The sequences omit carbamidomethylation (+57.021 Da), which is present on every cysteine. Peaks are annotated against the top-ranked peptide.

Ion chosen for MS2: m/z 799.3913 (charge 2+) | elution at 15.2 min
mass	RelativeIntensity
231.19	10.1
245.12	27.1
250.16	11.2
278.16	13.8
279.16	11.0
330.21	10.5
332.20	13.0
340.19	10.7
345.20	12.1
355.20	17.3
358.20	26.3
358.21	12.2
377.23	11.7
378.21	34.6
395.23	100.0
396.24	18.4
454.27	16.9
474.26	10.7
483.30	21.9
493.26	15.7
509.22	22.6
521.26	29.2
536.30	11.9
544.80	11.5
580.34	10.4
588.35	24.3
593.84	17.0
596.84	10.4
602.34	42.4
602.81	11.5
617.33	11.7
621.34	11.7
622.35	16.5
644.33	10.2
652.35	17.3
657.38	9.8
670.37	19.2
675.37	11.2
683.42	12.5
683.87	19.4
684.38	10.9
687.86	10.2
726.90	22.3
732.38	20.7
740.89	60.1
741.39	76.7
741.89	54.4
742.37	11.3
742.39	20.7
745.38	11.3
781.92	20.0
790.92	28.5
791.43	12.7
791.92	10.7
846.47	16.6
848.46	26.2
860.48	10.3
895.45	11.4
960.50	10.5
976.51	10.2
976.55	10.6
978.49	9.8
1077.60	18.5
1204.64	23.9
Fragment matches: y3 at 395.23, y7 at 848.46, y8 at 976.55, y9 at 1077.60, b2 at 245.12, b3 at 358.20, b4 at 521.26, b10(2+) at 602.34, b12(2+) at 740.89, y3-H2O at 377.23, y3-NH3 at 378.21, b3-H2O at 340.19, b6-H2O at 732.38, a3 at 330.21, a4 at 493.26, b5 or y5 at 622.35, y3 M+1 at 396.24
Putative peptide: EDLYTKPEQVYNV (firm)
Modifications: none; Chemical formula: C72H108N16O25; Calculated monoisotopic mass: 1596.7672 Da; Precursor error: +0.6 ppm; Explained intensity: 38%; Bonds covered: 7 of 12; Observed mass: 1596.768 Da; Specificity: one end was not made by the enzyme; Order taken from the database: E1-D2, P7-V10, Y11-N12

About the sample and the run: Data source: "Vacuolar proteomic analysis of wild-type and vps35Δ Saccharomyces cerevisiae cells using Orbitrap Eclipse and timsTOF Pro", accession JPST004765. The sample under study is from Saccharomyces cerevisiae. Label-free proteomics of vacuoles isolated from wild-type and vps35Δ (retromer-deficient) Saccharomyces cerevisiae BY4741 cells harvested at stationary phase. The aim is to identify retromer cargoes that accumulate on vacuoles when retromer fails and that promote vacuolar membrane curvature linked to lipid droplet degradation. Sample conditions: strain: BY4741; material: isolated vacuoles; genotype: wild type; time: stationary phase. Protease for the digest: trypsin. Fragment m/z values are accurate only to about 0.5.